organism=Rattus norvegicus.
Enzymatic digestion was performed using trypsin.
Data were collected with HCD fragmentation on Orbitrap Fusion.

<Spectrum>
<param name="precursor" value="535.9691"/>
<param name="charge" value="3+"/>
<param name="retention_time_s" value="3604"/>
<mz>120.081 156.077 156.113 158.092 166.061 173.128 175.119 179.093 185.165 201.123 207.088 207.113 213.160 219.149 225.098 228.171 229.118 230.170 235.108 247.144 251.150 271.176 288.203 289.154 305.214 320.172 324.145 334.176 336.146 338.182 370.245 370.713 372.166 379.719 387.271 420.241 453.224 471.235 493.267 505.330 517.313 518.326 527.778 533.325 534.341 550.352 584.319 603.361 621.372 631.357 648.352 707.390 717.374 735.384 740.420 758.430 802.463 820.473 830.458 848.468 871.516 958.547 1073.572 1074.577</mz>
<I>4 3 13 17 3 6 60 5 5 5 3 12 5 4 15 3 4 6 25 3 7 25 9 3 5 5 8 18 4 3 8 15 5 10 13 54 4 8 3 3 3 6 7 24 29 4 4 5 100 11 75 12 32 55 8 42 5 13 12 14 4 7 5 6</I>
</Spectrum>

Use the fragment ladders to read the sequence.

Taking the precursor at m/z 535.9691 with its charge of 3+, we get a neutral mass of 1604.885 Da.

We read the y series from the C-terminus, starting from water plus a proton (19.018):
y1 175.119: +156.101 = R
y2 288.203: +113.084 = L/I
y3 387.271: +99.068 = V
y4 534.341: +147.070 = F
y5 621.372: +87.031 = S
y6 758.430: +137.058 = H
y7 871.516: +113.086 = L/I
y8 958.547: +87.031 = S
y9 1073.572: +115.025 = D
Difference between MH+ and the last y ion: 532.32 = a gap consistent with D + L/I, or E + V, after taking off the terminal +304.21

We read the b series from the N-terminus, starting from a proton (1.007):
b1 420.241: +419.234 = D with the terminal +304.21
b2 533.325: +113.084 = L/I
b3 648.352: +115.027 = D
b4 735.384: +87.032 = S
b5 848.468: +113.084 = L/I

The peptide [TMTpro]-DLDSLHSFVLR is the match, with a theoretical mass of 1604.885 Da. The mass differences alone cannot distinguish L from I.

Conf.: 99%
Assignments: 175.119 y1, 288.203 y2, 387.271 y3, 534.341 y4, 621.372 y5, 758.430 y6, 379.719 y6^2, 871.516 y7, 958.547 y8, 1073.572 y9, 420.241 b1, 533.325 b2, 648.352 b3, 735.384 b4, 848.468 b5, 493.267 b6^2, 158.092 y1-17, 271.176 y2-17, 370.245 y3-17, 517.313 y4-17, 603.361 y5-18, 740.420 y6-18, 370.713 y6-18^2, 717.374 b4-18, 830.458 b5-18, 527.778 b7-18^2, 707.390 b10-18^2, 505.330 a2, 820.473 a5, 173.128 int. SL-28, 185.165 int. VL-28, 201.123 int. SL, 207.088 int. HS-18, 207.113 int. SF-28, 213.160 int. VL, 219.149 int. FV-28, 225.098 int. HS, 229.118 int. LD, 235.108 int. SF, 247.144 int. FV, 251.150 int. LH, 320.172 int. SLH-18, 334.176 int. SFV, 338.182 int. SLH, 372.166 int. HSF, 471.235 int. HSFV, 120.081 imm. F, 305.214 whole tag, 1074.577 y9 iso1